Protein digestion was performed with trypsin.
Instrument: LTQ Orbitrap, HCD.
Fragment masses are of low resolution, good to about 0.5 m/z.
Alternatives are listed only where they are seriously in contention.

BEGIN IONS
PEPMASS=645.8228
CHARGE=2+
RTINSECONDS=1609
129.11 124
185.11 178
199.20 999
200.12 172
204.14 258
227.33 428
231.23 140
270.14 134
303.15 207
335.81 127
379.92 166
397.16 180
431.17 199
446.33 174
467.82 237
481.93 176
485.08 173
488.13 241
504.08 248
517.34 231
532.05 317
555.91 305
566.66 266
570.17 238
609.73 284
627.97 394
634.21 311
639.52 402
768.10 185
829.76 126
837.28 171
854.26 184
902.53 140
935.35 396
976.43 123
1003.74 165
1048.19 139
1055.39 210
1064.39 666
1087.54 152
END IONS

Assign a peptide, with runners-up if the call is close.
  IIEEC(+57.02)NTQVGK | 0.99

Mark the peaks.
* 204.14 = y2
* 303.15 = y3
* 431.17 = y4
* 532.05 = y5
* 935.35 = y8
* 1064.39 = y9
* 485.08 = b4
* 1087.54 = b9
* 129.11 = y1-18
* 199.20 = a2

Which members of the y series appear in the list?
y2, y3, y4, y5, y8 and y9.

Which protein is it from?
Rho guanine nucleotide exchange factor 5 isoform X1 (arhgef15b, A0A8M3BE83), residues 683 to 693.